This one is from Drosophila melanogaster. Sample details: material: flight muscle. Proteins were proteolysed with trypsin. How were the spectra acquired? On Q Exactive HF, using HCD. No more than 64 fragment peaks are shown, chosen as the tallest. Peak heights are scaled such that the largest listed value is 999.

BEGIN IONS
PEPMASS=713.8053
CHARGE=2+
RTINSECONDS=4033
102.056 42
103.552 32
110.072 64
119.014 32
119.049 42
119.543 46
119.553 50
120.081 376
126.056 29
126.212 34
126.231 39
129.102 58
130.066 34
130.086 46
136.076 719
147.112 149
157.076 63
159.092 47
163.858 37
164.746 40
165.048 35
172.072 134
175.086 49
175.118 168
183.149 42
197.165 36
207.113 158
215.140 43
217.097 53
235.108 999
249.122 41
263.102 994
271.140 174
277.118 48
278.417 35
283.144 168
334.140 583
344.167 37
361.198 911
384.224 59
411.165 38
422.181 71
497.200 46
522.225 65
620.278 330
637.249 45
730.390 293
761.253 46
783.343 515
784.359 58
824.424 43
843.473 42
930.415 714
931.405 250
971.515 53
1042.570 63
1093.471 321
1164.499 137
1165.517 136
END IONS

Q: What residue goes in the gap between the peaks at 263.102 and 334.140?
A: The gap is 71.038, which matches alanine (A), residue mass 71.037.

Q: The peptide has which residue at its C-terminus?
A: Arginine, written R.

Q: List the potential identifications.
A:
- DFAYFYGSDWR, probability 99%

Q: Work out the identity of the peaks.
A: 175.118: y1 | 361.198: y2 | 620.278: y5 | 783.343: y6 | 930.415: y7 | 1093.471: y8 | 1164.499: y9 | 263.102: b2 | 334.140: b3 | 497.200: b4 | 344.167: y2-NH3 | 235.108: a2 | 120.081: imm. F | 136.076: imm. Y | 159.092: imm. W

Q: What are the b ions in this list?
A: b2, b3 and b4.